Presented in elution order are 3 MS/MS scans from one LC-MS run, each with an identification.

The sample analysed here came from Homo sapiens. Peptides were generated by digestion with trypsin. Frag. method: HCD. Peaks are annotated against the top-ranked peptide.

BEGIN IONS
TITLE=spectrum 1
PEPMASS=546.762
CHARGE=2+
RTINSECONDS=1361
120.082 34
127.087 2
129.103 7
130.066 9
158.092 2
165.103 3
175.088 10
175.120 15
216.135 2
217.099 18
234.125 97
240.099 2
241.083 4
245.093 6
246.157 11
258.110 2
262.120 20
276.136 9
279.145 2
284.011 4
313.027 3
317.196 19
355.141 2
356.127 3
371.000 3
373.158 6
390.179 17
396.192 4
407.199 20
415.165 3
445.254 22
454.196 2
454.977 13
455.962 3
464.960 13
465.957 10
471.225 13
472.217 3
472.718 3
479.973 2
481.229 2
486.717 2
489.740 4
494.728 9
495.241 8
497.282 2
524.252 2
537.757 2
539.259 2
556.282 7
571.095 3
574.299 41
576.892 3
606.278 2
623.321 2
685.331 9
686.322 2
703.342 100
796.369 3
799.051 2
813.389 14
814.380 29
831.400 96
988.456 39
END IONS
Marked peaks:
m/z 175.120: y1 +R
m/z 246.157: y2 +A
m/z 317.196: y3 +A
m/z 445.254: y4 +Q
m/z 574.299: y5 +E
m/z 703.342: y6 +E
m/z 831.400: y7 +Q
m/z 489.740: y8^2+ +F
m/z 262.120: b2 +NF
m/z 390.179: b3 +Q
m/z 158.092: y1-17
m/z 556.282: y5-18
m/z 685.331: y6-18
m/z 813.389: y7-18
m/z 814.380: y7-17
m/z 407.199: y7-18^2+
m/z 481.229: y8-17^2+
m/z 245.093: b2-17
m/z 234.125: a2
m/z 537.757: prec-18^2+
m/z 240.099: internal-QE-18
m/z 258.110: internal-QE
m/z 276.136: internal-FQ
m/z 120.082: imm F
Top candidate: NFQEEQAAR
Estimated probability: 99%
Cleavages seen: 8 of 8
Source protein: Ras and Rab interactor 2 (RIN2, Q8WYP3)
Residues: 750-758
Protein's organism: Homo sapiens
Residues the ladder does not order: none

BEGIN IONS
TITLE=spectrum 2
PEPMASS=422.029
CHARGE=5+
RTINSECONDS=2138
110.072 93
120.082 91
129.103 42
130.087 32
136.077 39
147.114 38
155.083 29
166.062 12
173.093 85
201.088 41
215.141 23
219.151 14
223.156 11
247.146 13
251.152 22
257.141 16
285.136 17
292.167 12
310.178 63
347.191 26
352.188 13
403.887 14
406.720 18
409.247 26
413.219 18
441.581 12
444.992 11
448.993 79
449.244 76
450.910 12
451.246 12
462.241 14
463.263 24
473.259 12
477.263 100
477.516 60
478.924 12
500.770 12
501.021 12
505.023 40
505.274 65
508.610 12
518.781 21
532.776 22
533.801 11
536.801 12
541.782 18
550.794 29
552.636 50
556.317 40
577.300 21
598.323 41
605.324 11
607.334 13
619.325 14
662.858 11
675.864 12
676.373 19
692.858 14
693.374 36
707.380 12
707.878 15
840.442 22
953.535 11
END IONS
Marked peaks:
m/z 147.114: y1 +K
m/z 310.178: y2 +Y
m/z 409.247: y3 +V
m/z 556.317: y4 +F
m/z 693.374: y5 +H
m/z 347.191: y5^2+
m/z 840.442: y6 +F
m/z 953.535: y7 +I
m/z 552.636: y13^3+
m/z 598.323: y14^3+ +H
m/z 201.088: b2 +AE
m/z 577.300: b10^2+
m/z 707.380: b12^2+ +IF
m/z 129.103: y1-18
m/z 130.087: y1-17
m/z 292.167: y2-18
m/z 173.093: a2
m/z 219.151: internal-FV-28
m/z 223.156: internal-LH-28
m/z 247.146: internal-FV
m/z 251.152: internal-LH
m/z 257.141: internal-FH-28
m/z 285.136: internal-FH
m/z 110.072: imm H
m/z 120.082: imm F
m/z 136.077: imm Y
m/z 707.878: b12^2+ M+1
Top candidate: AELHSRPQPHIFHFVYK
Estimated probability: 99%
Cleavages seen: 10 of 16
Source protein: Ras and Rab interactor 2 (RIN2, Q8WYP3)
Residues: 858-874
Protein's organism: Homo sapiens
Residues the ladder does not order: A1-E2, S5-H10

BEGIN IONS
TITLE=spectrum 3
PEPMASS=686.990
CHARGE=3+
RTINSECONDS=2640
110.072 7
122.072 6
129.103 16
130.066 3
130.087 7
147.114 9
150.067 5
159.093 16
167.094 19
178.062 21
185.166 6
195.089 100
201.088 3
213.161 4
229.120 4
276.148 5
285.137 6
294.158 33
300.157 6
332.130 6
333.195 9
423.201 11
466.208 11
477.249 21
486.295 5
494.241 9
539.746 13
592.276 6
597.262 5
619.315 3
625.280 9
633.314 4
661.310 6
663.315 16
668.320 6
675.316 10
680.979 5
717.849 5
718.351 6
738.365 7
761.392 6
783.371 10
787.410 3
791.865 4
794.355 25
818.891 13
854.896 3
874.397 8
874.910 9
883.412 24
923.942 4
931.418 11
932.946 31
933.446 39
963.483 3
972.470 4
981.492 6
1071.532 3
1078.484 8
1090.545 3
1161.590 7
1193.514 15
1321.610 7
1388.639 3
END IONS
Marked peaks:
m/z 147.114: y1 +K
m/z 333.195: y2 +W
m/z 477.249: y4 +GS
m/z 592.276: y5 +D
m/z 663.315: y6 +A
m/z 794.355: y7 +M
m/z 931.418: y8 +H
m/z 466.208: y8^2+
m/z 1078.484: y9 +F
m/z 539.746: y9^2+
m/z 1193.514: y10 +D
m/z 597.262: y10^2+
m/z 1321.610: y11 +K
m/z 661.310: y11^2+
m/z 717.849: y12^2+ +L
m/z 783.371: y13^2+ +M
m/z 818.891: y14^2+ +A
m/z 883.412: y15^2+ +E
m/z 932.946: y16^2+ +V
m/z 195.089: b2 +GH
m/z 294.158: b3 +V
m/z 423.201: b4 +E
m/z 494.241: b5 +A
m/z 625.280: b6 +M
m/z 738.365: b7 +L
m/z 981.492: b9 +KD
m/z 633.314: b11^2+ +FH
m/z 791.865: b14^2+ +MAD
m/z 129.103: y1-18
m/z 130.087: y1-17
m/z 923.942: y16-18^2+
m/z 276.148: b3-18
m/z 963.483: b9-18
m/z 854.896: b16-18^2+
m/z 167.094: a2
m/z 201.088: internal-EA
m/z 229.120: internal-VE
m/z 285.137: internal-FH
m/z 300.157: internal-VEA
m/z 332.130: internal-EAM
m/z 110.072: imm H
m/z 159.093: imm W
m/z 718.351: y12^2+ M+1
m/z 933.446: y16^2+ M+1
Top candidate: GHVEAMLKDFHMADGSWK
Estimated probability: 90%
Cleavages seen: 15 of 17
Source protein: Ras and Rab interactor 2 (RIN2, Q8WYP3)
Residues: 605-622
Protein's organism: Homo sapiens
Residues the ladder does not order: G1-H2, G15-S16